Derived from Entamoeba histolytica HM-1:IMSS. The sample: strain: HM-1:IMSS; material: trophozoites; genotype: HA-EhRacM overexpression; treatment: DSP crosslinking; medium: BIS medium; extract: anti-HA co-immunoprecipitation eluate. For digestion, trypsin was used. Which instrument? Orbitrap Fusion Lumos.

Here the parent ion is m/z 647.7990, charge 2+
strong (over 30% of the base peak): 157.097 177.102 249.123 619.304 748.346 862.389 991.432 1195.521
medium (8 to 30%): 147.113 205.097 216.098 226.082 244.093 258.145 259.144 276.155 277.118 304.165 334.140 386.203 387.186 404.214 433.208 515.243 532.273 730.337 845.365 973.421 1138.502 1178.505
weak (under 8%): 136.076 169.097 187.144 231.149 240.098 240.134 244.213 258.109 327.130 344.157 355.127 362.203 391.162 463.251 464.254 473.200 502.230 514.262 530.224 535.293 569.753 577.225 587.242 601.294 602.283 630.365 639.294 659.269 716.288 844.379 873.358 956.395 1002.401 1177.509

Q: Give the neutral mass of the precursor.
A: Evaluating 2 × (m/z − 1.00728) gives 1293.583 Da.

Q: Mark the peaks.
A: 147.113 is y1, 276.155 is y2, 404.214 is y3, 532.273 is y4, 619.304 is y5, 748.346 is y6, 862.389 is y7, 991.432 is y8, 1138.502 is y9, 569.753 is y9 2+, 1195.521 is y10, 157.097 is b2, 304.165 is b3, 433.208 is b4, 258.145 is y2-H2O, 386.203 is y3-H2O, 387.186 is y3-NH3, 514.262 is y4-H2O, 515.243 is y4-NH3, 601.294 is y5-H2O, 602.283 is y5-NH3, 730.337 is y6-H2O, 844.379 is y7-H2O, 845.365 is y7-NH3, 973.421 is y8-H2O, 1177.509 is y10-H2O, 1178.505 is y10-NH3, 530.224 is b5-NH3, 659.269 is b6-NH3, 177.102 is internal GF-CO, 205.097 is internal GF, 216.098 is internal SQ, 226.082 is internal EN-H2O, 240.098 is internal QE-H2O, 244.093 is internal EN, 249.123 is internal FE-CO, 258.109 is internal QE, 277.118 is internal FE, 334.140 is internal GFE, 344.157 is internal SQQ, 391.162 is internal FEN, 473.200 is internal ESQQ

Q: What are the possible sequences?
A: {"VGFENESQQEK": "99%"}